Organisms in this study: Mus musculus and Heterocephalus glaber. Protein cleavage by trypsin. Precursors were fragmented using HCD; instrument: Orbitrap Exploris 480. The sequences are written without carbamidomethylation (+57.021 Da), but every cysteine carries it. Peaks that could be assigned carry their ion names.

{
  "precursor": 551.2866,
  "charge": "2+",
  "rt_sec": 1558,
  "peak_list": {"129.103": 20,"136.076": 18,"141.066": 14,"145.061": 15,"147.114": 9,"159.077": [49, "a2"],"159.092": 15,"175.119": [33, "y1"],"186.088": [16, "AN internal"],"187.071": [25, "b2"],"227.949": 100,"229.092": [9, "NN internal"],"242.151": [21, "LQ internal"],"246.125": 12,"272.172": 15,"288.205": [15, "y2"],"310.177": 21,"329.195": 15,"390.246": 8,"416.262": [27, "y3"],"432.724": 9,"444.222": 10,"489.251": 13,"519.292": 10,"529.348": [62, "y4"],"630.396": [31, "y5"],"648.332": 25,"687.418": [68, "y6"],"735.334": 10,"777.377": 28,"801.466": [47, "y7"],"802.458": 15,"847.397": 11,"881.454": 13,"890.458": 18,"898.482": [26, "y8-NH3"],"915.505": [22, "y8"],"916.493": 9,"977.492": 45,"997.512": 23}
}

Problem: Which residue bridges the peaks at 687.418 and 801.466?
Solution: Here the gap is 114.048, a match for asparagine (N) with its residue mass of 114.043.

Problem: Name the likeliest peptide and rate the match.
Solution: DANNGTLQLR
Match confidence: 99%
Also possible: none

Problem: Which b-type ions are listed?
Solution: b2.